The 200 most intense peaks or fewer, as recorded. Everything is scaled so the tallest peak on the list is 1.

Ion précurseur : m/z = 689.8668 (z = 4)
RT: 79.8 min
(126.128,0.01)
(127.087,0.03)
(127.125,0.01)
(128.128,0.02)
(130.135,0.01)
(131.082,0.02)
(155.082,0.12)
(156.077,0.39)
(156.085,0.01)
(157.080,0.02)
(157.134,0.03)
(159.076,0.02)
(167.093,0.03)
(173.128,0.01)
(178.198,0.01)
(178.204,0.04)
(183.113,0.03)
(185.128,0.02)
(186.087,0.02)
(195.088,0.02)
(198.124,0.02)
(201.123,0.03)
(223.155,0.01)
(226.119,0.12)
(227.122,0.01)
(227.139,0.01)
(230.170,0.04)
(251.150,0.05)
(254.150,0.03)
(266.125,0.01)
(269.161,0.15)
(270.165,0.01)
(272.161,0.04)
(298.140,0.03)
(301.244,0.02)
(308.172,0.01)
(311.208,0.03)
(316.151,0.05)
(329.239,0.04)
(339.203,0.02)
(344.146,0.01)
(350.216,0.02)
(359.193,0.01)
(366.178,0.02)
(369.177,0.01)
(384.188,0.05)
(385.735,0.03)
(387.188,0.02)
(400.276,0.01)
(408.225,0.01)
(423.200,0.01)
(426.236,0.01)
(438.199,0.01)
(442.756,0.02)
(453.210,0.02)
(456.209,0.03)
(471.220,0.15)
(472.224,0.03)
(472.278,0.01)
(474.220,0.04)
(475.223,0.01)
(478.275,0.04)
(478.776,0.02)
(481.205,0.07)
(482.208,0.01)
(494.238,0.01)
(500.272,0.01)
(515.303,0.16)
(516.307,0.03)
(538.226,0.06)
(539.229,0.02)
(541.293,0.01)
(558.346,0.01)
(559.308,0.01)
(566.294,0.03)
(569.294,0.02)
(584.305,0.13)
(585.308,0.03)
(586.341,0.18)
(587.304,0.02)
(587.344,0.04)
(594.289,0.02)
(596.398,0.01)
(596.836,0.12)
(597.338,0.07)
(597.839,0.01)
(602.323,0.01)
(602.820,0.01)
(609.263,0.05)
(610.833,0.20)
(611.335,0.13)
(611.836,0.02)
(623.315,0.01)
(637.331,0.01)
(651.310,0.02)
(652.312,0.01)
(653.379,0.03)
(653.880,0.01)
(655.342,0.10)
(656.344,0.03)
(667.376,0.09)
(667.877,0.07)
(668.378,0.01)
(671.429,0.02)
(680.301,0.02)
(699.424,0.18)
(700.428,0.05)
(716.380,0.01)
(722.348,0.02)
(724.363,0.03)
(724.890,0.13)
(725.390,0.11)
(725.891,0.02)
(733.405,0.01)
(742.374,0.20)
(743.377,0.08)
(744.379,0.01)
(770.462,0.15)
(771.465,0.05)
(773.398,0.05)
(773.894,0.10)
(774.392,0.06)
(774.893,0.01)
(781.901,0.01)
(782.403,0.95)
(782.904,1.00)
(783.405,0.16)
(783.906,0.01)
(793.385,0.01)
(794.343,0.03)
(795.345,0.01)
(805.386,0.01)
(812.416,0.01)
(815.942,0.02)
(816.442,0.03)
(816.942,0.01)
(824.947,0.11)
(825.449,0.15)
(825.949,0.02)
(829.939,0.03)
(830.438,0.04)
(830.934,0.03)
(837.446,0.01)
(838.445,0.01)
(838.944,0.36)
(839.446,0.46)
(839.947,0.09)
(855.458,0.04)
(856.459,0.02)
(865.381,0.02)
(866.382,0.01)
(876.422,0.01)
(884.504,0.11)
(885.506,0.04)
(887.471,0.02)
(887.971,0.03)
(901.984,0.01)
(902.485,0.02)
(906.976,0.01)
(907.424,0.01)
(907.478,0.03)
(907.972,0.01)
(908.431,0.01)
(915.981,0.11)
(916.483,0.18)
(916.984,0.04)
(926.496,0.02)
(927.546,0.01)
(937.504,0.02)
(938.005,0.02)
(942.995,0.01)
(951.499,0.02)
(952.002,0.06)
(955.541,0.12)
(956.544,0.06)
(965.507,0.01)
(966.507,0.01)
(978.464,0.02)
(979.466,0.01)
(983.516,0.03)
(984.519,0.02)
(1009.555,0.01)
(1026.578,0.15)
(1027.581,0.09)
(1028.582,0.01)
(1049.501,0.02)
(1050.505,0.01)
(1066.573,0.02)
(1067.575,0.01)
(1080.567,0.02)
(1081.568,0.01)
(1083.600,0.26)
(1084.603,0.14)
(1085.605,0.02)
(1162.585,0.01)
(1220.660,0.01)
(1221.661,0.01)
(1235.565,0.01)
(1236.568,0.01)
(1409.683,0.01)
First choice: [TMT6plex]-VADALANAAGHLDDLPGALSALSDLH
Reliability: 99%
Monoisotopic mass: 2755.4344 Da; Explained intensity: 84%; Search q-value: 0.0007; Observed mass: 2755.438 Da; Cleavage: one end was not made by the enzyme; Residues the ladder does not order: none
Fragment annotation: 126.128 tag reporter, 127.087 internal-PG-CO, 127.125 tag reporter, 128.128 tag reporter, 130.135 tag reporter, 131.082 internal-SA-CO, 155.082 internal-PG, 156.077 y1, 156.085 internal-PG 13C, 157.080 y1 13C, 157.134 internal-AL-CO, 159.076 internal-SA, 167.093 internal-GH-CO, 173.128 internal-LS-CO, 183.113 internal-LS-H2O, 185.128 internal-AL, 186.087 internal-AN, 195.088 internal-GH, 201.123 internal-LS, 226.119 internal-PGA, 227.122 internal-PGA 13C, 230.170 intact tag, 251.150 y2-H2O, 254.150 internal-ALS-H2O, 266.125 internal-AGH, 269.161 y2, 270.165 y2 13C, 272.161 internal-ALS, 298.140 internal-LSD-H2O, 301.244 a1, 308.172 internal-GHL, 316.151 internal-LSD, 329.239 b1, 339.203 internal-LPGA, 344.146 internal-LDD, 359.193 internal-SALS, 366.178 y3-H2O, 384.188 y3, 387.188 internal-ALSD, 400.276 b2, 423.200 internal-GHLD, 426.236 internal-PGALS, 453.210 y4-H2O, 471.220 y4, 472.224 y4 13C, 481.205 internal-HLDD, 482.208 internal-HLDD 13C, 515.303 b3, 516.307 b3 13C, 558.346 a4, 566.294 y5-H2O, 584.305 y5, 585.308 y5 13C, 586.341 b4, 587.344 b4 13C, 602.323 b11-NH3^2, 602.820 b11-NH3^2 13C, 610.833 b11^2, 611.335 b11^2 13C, 611.836 b11^2 13C2, 637.331 y6-H2O, 655.342 y6, 656.344 y6 13C, 667.376 b12^2, 667.877 b12^2 13C, 668.378 b12^2 13C2, 671.429 a5, 699.424 b5, 700.428 b5 13C, 716.380 b13-NH3^2, 724.890 b13^2, 725.390 b13^2 13C, 725.891 b13^2 13C2, 742.374 y7, 743.377 y7 13C, 744.379 y7 13C2, 770.462 b6, 771.465 b6 13C, 773.398 b14-H2O^2, 773.894 b14-NH3^2, 774.392 b14-NH3^2 13C, 774.893 b14-NH3^2 13C2, 782.403 b14^2, 782.904 b14^2 13C, 783.405 b14^2 13C2, 783.906 b14^2 13C3, 829.939 b15-H2O^2, 830.438 b15-NH3^2, 830.934 b15-NH3^2 13C, 838.944 b15^2, 839.446 b15^2 13C, 839.947 b15^2 13C2, 855.458 y8, 856.459 y8 13C, 884.504 b7, 885.506 b7 13C, 887.471 b16^2, 887.971 b16^2 13C, 906.976 b17-H2O^2, 907.478 b17-H2O^2 13C, 907.972 b17-H2O^2 13C2, 915.981 b17^2, 916.483 b17^2 13C, 916.984 b17^2 13C2, 926.496 y9, 927.546 a8, 942.995 b18-NH3^2, 951.499 b18^2, 955.541 b8, 956.544 b8 13C, 965.507 y10-H2O, 966.507 y10-H2O 13C, 983.516 y10, 984.519 y10 13C, 1009.555 b9-NH3, 1026.578 b9, 1027.581 b9 13C, 1028.582 b9 13C2, 1066.573 b10-NH3, 1067.575 b10-NH3 13C, 1080.567 y11, 1081.568 y11 13C, 1083.600 b10, 1084.603 b10 13C, 1085.605 b10 13C2, 1220.660 b11, 1221.661 b11 13C

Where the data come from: The sample under study is from Mus musculus. The sample: run type: fraction series; material: liver; genotype: Hlcs floxed; time: 24 h fasted; tmt mix: eGFP-injected control and iCre-injected Hlcs liver knockout; fraction: 8. Protein digestion was performed with trypsin. Recorded with HCD fragmentation (instrument: Orbitrap Fusion Lumos).